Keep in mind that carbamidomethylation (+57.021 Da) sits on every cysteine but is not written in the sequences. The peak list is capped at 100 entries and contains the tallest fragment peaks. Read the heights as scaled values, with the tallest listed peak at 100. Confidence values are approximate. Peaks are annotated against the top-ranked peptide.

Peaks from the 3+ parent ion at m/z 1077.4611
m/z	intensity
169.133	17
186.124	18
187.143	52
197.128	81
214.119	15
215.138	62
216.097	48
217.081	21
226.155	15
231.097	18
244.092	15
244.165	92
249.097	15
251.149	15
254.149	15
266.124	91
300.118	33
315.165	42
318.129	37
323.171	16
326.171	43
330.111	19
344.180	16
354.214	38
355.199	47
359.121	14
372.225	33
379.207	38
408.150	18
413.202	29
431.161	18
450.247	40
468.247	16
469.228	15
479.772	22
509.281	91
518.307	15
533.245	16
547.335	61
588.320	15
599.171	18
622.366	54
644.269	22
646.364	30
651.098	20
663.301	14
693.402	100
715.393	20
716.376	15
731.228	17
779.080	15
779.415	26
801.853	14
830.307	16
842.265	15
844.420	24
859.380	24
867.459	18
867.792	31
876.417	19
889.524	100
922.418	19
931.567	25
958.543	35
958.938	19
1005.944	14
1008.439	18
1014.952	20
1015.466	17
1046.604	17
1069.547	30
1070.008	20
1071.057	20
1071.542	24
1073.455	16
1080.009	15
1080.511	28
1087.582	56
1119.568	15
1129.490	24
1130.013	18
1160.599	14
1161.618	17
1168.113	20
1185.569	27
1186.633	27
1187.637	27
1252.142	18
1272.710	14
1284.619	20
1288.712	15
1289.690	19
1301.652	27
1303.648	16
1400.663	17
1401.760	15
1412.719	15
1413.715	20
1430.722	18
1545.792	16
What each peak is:
244.17 y2 +PK
372.23 y3 +Q
509.28 y4 +H
622.37 y5 +I
693.40 y6 +A
889.52 y8 +PV
1185.57 y10 +ES[Phospho]
215.14 b2 +LT
344.18 b3 +E
663.30 b6 +SMT
876.42 b8 +NV
226.16 y2-18
354.21 y3-18
355.20 y3-17
958.54 y9-98
479.77 y9-98(2+)
1087.58 y10-98
197.13 b2-18
326.17 b3-18
413.20 b4-18
859.38 b8-17
187.14 a2
300.12 int(TES-18)
315.17 int(TNV)
318.13 int(TES)
359.12 int(DQD)
379.21 int(IHQ)
450.25 int(AIHQ)
518.31 int(PVAIH)
646.36 int(PVAIHQ)
Candidates, best first:
1. LTESMTNVLEGDS[Phospho]MDQDVES[Phospho]PVAIHQPK 90%
Modified residues: phosphorylation on S13 and phosphorylation on S20 | Calculated monoisotopic mass: 3229.3597 Da | Cleavages seen: 11 of 27 | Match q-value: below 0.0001 | Source protein: G protein-activated inward rectifier potassium channel 2 (Kcnj6, P48542) | Organism: Mus musculus | Order taken from the database: L1-T2, S4-T6, N7-V8, L9-V18, E19-S20, P21-V22, P27-K28

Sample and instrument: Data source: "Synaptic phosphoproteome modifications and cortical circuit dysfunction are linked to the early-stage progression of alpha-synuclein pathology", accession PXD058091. Sample source (organism): Mus musculus. Recorded for this sample: strain: C57; material: sensorimotor cortex homogenate; treatment: alpha-synuclein preformed fibrils; time: 3 months post-injection; extract: phosphopeptide enrichment (PolyMAC). Cleaved with trypsin. Fragment spectra were generated by HCD and measured on Orbitrap Fusion Lumos.